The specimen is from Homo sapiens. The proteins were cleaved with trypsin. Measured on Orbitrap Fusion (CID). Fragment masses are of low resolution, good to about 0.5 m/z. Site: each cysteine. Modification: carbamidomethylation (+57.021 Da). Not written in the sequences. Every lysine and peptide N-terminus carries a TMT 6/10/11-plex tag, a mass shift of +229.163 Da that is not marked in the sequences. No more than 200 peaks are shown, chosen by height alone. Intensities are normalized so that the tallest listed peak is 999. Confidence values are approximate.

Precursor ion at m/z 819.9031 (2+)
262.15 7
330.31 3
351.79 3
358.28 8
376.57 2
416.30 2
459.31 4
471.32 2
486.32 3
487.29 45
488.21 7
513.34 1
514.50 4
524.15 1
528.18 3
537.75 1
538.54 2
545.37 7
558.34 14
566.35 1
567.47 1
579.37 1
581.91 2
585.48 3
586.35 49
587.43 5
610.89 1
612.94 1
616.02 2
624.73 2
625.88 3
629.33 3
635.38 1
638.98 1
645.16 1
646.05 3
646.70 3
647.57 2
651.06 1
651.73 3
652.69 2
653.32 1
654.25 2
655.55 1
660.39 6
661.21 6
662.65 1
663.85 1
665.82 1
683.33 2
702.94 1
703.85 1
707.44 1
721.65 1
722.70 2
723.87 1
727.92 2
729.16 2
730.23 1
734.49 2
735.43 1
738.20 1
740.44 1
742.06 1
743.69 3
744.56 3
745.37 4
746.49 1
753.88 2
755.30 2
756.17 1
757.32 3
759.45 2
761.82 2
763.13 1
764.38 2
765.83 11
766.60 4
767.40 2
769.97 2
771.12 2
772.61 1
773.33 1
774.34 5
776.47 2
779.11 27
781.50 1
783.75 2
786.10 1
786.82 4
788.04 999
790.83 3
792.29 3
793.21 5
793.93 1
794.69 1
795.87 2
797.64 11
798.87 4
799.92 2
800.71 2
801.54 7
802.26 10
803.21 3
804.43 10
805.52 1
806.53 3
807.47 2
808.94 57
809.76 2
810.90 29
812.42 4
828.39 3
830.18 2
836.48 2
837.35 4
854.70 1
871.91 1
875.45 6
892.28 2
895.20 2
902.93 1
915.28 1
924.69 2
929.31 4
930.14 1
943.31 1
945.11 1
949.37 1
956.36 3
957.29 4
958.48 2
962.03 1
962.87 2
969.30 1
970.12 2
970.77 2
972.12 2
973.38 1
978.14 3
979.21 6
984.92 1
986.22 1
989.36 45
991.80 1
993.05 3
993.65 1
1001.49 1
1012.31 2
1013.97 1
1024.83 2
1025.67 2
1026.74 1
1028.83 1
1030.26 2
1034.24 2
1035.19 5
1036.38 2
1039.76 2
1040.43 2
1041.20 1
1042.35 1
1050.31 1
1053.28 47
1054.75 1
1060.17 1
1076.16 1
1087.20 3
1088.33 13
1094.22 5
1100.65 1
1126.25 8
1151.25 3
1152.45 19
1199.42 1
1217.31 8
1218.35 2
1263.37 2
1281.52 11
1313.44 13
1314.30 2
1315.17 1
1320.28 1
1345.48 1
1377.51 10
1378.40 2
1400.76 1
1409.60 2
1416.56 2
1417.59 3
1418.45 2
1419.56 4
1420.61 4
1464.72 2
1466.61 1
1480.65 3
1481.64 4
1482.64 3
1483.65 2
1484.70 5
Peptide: QEVPM[+15.9949]YTGPESR
Reliability: 70%
Runners-up: QEVPM[+15.9949]YTGSEPR, 20%
More than one sequence is compatible with the scan.
Measured neutral mass: 1637.792 Da
Labelled peaks (first sequence):
| m/z | ion |
|---|---|
| 487.29 | b2+ |
| 586.35 | b3+ |
| 587.43 | b3+ 13C |
| 810.90 | p-H2O++ |
| 1053.28 | y9+ |